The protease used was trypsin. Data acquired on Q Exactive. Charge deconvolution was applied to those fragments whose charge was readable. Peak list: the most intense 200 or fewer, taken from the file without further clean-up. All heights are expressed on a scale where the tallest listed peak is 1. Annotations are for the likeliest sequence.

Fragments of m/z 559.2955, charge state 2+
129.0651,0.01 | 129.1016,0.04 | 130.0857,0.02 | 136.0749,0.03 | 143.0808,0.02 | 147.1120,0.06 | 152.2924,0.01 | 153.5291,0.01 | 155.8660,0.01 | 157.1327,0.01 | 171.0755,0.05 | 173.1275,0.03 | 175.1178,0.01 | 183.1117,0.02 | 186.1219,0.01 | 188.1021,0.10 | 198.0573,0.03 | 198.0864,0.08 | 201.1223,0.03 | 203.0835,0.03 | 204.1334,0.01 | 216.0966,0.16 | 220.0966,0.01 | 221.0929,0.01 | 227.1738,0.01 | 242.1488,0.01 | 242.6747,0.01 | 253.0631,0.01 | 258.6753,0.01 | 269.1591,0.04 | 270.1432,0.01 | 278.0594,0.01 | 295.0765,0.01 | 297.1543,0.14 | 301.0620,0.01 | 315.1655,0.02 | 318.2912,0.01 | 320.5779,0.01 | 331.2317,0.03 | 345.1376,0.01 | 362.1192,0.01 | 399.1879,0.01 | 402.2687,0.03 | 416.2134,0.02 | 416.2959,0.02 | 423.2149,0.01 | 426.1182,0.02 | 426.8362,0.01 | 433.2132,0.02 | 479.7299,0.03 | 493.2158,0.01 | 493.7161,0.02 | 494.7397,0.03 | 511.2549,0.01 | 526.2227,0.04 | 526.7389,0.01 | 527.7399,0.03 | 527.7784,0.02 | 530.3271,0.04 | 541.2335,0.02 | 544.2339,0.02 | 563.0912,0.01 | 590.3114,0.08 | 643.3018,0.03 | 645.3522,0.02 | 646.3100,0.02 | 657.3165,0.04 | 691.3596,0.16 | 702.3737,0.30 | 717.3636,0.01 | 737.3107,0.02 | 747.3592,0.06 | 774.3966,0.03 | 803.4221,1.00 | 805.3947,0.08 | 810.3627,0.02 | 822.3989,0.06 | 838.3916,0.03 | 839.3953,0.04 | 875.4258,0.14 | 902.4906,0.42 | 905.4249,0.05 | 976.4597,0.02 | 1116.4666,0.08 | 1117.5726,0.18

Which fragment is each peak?
147.1120 [y1], 331.2317 [y3], 402.2687 [y4], 530.3271 [y5], 645.3522 [y6], 702.3737 [y7], 803.4221 [y8], 902.4906 [y9], 216.0966 [b2], 315.1655 [b3], 416.2134 [b4], 129.1016 [y1-H2O], 130.0857 [y1-NH3], 198.0864 [b2-H2O], 297.1543 [b3-H2O], 399.1879 [b4-NH3], 188.1021 [a2], 1117.5726 [precursor], 143.0808 [int AA], 173.1275 [int TV-CO], 183.1117 [int TV-H2O], 201.1223 [int TV]

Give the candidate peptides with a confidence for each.
NTVTGDQAAIK (prob. 0.99)

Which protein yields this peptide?
CBL-interacting serine/threonine-protein kinase 9 (CIPK9, Q9MAM1), residues 38 to 48 (not unique: other genes encoding it, 1).

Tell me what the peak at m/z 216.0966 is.
The peak at m/z 216.0966 is the ion b2, which here means the first 2 residues (NT), charge 1+.

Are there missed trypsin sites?
None.